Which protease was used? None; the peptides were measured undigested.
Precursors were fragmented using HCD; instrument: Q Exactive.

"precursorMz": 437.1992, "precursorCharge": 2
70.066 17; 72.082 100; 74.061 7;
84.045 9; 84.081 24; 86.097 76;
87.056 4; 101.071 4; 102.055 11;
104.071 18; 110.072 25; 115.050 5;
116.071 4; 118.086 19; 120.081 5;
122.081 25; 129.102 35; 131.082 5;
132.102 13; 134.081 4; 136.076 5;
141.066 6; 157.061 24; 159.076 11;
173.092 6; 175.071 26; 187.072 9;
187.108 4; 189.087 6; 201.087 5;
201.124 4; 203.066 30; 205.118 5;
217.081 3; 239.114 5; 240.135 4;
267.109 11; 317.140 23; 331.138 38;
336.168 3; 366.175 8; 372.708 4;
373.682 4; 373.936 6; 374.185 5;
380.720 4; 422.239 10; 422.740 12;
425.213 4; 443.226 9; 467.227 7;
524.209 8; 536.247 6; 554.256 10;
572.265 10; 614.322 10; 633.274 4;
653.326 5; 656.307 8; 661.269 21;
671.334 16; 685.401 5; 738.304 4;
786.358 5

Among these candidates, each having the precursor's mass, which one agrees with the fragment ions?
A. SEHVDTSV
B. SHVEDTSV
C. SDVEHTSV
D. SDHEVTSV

C = SDVEHTSV.

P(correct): 99%
Peak identities: 72.082: immonium V; 74.061: immonium T; 84.045: immonium E-H2O; 102.055: immonium E; 110.072: immonium H; 118.086: y1; 175.071: a2; 187.108: y2-H2O; 203.066: b2; 205.118: y2; 336.168: y6++; 366.175: int. VEH; 425.213: y4-H2O; 443.226: y4; 467.227: int. VEHT; 554.256: y5-H2O; 572.265: y5; 653.326: y6-H2O; 671.334: y6; 738.304: b7-H2O; 786.358: y7